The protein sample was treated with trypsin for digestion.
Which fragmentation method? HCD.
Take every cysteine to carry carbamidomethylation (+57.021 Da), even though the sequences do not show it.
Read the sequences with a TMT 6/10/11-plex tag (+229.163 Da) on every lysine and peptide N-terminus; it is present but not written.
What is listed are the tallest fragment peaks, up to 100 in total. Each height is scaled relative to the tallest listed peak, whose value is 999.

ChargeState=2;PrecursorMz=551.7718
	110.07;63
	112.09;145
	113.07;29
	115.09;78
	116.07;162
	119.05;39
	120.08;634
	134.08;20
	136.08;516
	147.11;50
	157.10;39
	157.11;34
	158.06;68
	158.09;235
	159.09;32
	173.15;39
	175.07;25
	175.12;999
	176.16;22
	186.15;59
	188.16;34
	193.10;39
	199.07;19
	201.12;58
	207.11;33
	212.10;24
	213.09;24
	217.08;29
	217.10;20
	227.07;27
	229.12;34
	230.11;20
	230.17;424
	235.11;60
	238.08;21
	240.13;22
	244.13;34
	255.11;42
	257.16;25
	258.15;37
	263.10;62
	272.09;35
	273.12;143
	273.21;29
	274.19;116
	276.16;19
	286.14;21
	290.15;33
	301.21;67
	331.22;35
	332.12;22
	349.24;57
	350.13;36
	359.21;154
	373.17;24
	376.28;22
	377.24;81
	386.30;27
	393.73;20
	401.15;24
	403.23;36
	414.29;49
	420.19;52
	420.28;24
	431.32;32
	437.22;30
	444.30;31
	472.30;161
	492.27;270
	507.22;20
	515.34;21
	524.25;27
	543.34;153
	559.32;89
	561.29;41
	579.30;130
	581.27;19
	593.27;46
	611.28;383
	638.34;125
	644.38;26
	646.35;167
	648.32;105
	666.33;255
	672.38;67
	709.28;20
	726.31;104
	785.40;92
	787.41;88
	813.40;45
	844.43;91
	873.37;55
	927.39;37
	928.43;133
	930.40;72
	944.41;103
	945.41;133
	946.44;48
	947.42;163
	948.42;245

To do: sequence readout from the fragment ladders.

The neutral mass of the precursor (m/z 551.7718, 2+) is 1101.529 Da.

y ions read from the C-terminal end; the starting point is water plus a proton (19.018):
y1 175.12: +156.10 = R
y2 290.15: +115.03 = D
y3 437.22: +147.07 = F
y4 524.25: +87.03 = S
y5 611.28: +87.03 = S
y6 726.31: +115.03 = D
From the last y ion to the intact peptide (MH+): 376.23 = F with the terminal +229.16

b-ion series, N-terminus onward, starting at 1.007 (a proton):
b1 377.24: +376.23 = F with the terminal +229.16
b2 492.27: +115.03 = D
b3 579.30: +87.03 = S
b4 666.33: +87.03 = S
b5 813.40: +147.07 = F
b6 928.43: +115.03 = D
Interval from the last b ion to the full peptide (MH+ less H2O): 156.10 = R

The matched peptide reads FDSSFDR and has a calculated mass of 1101.529 Da.

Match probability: 99%
Peak identities:
m/z 112.09: imm. R-NH3
m/z 120.08: imm. F
m/z 157.11: y1-H2O
m/z 158.09: y1-NH3
m/z 175.07: int SS
m/z 175.12: y1
m/z 207.11: int SF-CO
m/z 217.10: int SF-H2O
m/z 230.17: tag ion
m/z 235.11: int SF
m/z 263.10: int FD
m/z 273.12: y2-NH3
m/z 290.15: y2
m/z 332.12: int SFD-H2O
m/z 349.24: a1
m/z 350.13: int SFD
m/z 377.24: b1
m/z 420.19: y3-NH3
m/z 437.22: y3
m/z 492.27: b2
m/z 507.22: y4-NH3
m/z 524.25: y4
m/z 561.29: b3-H2O
m/z 579.30: b3
m/z 593.27: y5-H2O
m/z 611.28: y5
m/z 638.34: a4
m/z 648.32: b4-H2O
m/z 666.33: b4
m/z 709.28: y6-NH3
m/z 726.31: y6
m/z 785.40: a5
m/z 813.40: b5
m/z 928.43: b6